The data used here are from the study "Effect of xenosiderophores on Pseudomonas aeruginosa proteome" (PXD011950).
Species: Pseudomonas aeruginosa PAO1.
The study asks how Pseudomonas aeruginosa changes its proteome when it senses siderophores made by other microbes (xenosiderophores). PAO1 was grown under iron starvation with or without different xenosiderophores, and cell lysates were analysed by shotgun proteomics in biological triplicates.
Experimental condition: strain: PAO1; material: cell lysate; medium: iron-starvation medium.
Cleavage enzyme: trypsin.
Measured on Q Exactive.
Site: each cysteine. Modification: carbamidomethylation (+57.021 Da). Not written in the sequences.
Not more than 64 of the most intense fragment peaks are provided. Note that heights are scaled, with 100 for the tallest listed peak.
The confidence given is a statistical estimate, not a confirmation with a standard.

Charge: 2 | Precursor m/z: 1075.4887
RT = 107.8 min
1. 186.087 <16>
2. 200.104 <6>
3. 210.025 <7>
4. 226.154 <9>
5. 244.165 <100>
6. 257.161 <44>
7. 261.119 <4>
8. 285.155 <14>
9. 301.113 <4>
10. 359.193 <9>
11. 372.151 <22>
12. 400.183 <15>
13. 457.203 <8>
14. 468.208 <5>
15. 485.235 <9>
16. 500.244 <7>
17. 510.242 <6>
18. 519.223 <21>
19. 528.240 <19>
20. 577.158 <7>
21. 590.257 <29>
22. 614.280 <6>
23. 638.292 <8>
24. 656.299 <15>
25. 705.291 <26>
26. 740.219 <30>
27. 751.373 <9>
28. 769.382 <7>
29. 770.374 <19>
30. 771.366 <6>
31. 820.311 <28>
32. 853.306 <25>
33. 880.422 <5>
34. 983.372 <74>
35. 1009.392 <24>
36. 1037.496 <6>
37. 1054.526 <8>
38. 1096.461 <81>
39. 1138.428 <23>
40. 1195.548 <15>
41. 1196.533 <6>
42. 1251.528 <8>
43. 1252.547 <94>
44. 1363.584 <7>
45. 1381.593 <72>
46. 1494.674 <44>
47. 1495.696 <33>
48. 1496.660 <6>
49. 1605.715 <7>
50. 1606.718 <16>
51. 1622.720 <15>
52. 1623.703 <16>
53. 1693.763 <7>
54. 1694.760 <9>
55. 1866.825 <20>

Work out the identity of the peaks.
y2 +PK (244.17) | y3 +D (359.19) | y4 +C (519.22) | y5 +A (590.26) | y6 +D (705.29) | y7 +D (820.31) | y8 +Y (983.37) | y9 +I (1096.46) | y11 +GV (1252.55) | y12 +E (1381.59) | y13 +L (1494.67) | y14 +Q (1622.72) | y15 +A (1693.76) | b3 +AGG (186.09) | b4 +V (285.16) | b5 +N[Deamidated] (400.18) | b6 +G (457.20) | b7 +A (528.24) | b8 +Q (656.30) | b9 +L (769.38) | b12 +EGV (1054.53) | y2-H2O (226.15) | y12-H2O (1363.58) | y14-NH3 (1605.72) | b8-H2O (638.29) | b9-H2O (751.37) | b10-H2O (880.42) | b12-NH3 (1037.50) | a4 (257.16) | a7 (500.24) | int AQ (200.10) | int N[Deamidated]GAQ (372.15) | y15+i (1694.76)

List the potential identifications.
{"AGGVN[Deamidated]GAQLEGVIYDDACDPK": "secure, 99%"}

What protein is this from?
Leucine-, isoleucine-, valine-, threonine-, and alanine-binding protein (braC, P21175), residues 63 to 83.